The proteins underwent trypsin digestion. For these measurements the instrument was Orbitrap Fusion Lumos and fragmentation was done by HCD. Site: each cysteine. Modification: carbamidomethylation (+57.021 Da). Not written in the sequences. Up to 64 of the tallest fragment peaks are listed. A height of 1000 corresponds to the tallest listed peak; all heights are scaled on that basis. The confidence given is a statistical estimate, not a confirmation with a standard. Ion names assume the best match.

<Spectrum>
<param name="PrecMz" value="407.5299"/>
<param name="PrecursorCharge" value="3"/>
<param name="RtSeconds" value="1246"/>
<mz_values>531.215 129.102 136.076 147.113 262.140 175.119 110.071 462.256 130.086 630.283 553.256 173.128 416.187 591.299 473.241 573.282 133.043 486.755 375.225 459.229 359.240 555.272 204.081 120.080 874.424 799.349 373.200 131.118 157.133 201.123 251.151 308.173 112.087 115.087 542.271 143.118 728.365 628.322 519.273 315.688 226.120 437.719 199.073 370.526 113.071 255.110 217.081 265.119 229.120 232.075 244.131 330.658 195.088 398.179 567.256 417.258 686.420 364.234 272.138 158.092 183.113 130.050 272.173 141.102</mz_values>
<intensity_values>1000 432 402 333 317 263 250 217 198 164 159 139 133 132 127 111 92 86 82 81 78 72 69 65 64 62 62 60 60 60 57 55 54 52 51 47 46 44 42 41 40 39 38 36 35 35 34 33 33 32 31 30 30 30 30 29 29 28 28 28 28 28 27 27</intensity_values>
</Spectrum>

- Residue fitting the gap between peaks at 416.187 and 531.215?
  The difference is 115.028, which corresponds to aspartate (D), residue mass 115.027.

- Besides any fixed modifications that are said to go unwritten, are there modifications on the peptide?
  None.

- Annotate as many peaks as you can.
  147.113	y1 +K
262.140	y2 +D
375.225	y3 +L
462.256	y4 +S
591.299	y5 +E
272.138	b2 +DR
416.187	b4 +GS
531.215	b5 +D
630.283	b6 +V
129.102	y1-H2O
130.086	y1-NH3
244.131	y2-H2O
573.282	y5-H2O
874.424	y8-H2O
255.110	b2-NH3
398.179	b4-H2O
173.128	internal SL-CO
183.113	internal SL-H2O
199.073	internal ES-H2O
201.123	internal SL
217.081	internal ES
229.120	internal VE
112.087	immonium R-NH3

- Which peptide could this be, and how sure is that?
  {"DRGSDVESLDK": "almost certain"}